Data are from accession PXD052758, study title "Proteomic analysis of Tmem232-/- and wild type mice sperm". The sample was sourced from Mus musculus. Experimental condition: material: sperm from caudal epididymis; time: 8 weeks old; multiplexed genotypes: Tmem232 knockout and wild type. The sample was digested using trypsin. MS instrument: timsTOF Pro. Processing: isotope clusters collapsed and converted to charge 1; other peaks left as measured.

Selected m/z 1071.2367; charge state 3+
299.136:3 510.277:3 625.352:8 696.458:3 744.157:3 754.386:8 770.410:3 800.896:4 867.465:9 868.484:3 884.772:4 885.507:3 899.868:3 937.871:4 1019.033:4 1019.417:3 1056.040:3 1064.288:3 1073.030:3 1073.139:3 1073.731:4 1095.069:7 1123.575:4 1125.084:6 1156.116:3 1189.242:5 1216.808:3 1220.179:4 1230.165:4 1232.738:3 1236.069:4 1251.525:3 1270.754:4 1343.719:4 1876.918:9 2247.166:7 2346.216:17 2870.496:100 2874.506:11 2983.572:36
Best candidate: VEIPSDLLVGSIIEFSC(cam)SKGYLLIGSATSR
Conf.: uncertain, 60%
Neutral mass: 3210.688 Da
Assignments:
299.136 3 ?
510.277 3 ?
625.352 8 int(PSDLLV)
696.458 3 ?
744.157 3 ?
754.386 8 b7
770.410 3 ?
800.896 4 ?
867.465 9 b8
868.484 3 ?
884.772 4 ?
885.507 3 ?
899.868 3 ?
937.871 4 ?
1019.033 4 ?
1019.417 3 ?
1056.040 3 ?
1064.288 3 ?
1073.030 3 ?
1073.139 3 ?
1073.731 4 ?
1095.069 7 y20^2
1123.575 4 y21^2
1125.084 6 ?
1156.116 3 ?
1189.242 5 ?
1216.808 3 ?
1220.179 4 ?
1230.165 4 ?
1232.738 3 ?
1236.069 4 ?
1251.525 3 ?
1270.754 4 ?
1343.719 4 y25^2
1876.918 9 ?
2247.166 7 ?
2346.216 17 ?
2870.496 100 y27
2874.506 11 ?
2983.572 36 y28